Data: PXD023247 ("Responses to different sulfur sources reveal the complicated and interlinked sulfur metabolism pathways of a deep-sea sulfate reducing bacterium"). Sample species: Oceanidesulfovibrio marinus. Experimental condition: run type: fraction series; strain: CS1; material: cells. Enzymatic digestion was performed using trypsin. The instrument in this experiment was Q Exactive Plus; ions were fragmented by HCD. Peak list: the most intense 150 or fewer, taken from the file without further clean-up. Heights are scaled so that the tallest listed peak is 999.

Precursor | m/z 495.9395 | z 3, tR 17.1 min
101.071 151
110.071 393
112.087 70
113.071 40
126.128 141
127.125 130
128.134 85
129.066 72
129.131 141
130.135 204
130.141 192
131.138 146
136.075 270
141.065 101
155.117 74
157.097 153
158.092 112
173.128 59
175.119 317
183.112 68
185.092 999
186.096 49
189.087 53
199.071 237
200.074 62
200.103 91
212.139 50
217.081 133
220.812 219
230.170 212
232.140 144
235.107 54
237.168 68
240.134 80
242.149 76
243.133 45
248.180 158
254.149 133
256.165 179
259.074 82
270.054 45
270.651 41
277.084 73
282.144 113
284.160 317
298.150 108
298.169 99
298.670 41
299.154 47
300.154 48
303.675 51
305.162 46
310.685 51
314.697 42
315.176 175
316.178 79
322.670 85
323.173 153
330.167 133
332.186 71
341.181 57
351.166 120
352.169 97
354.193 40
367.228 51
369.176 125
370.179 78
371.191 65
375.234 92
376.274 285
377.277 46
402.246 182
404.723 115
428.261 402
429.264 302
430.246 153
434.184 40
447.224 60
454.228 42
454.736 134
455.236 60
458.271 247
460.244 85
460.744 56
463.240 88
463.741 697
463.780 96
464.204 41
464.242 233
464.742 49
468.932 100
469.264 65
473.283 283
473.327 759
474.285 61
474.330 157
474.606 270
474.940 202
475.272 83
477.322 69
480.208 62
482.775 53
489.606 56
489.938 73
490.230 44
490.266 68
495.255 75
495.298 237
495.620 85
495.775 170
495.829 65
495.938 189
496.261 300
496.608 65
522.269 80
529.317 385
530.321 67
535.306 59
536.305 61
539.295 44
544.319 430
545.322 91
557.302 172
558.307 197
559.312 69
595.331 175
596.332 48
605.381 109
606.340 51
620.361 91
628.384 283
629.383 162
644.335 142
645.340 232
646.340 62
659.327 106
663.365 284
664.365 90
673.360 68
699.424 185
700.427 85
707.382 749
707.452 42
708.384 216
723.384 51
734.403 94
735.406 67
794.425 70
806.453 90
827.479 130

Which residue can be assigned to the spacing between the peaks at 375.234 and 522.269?
The gap equals 147.035 and corresponds to methionine (M) with oxidation, which has a residue mass of 147.035.

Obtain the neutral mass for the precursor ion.
Mass (neutral) 1484.797 Da, computed as (m/z − 1.00728) × 3.

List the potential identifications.
(tmt)-AEVVAQHM(ox)ISR
Conf.: very strong

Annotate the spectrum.
101.071 imm Q, 110.071 imm H, 112.087 imm R-NH3, 126.128 tag reporter, 127.125 tag reporter, 128.134 tag reporter, 129.131 tag reporter, 130.135 tag reporter, 130.141 tag reporter, 131.138 tag reporter, 158.092 y1-NH3, 175.119 y1, 230.170 cleaved tag, 298.169 y5-CH4SO++, 298.670 y5-CH4SO++ iso1, 330.167 y5++, 375.234 y3, 430.246 b2, 458.271 y4-CH4SO, 474.606 precursor-CH4SO+++, 474.940 precursor-CH4SO+++ iso1, 475.272 precursor-CH4SO+++ iso2, 482.775 b7++, 489.938 precursor-H2O+++, 490.266 precursor-NH3+++, 495.938 precursor+++, 522.269 y4, 529.317 b3, 530.321 b3 iso1, 595.331 y5-CH4SO, 596.332 y5-CH4SO iso1, 628.384 b4, 629.383 b4 iso1, 659.327 y5, 699.424 b5, 700.427 b5 iso1, 723.384 y6-CH4SO, 794.425 y7-CH4SO, 827.479 b6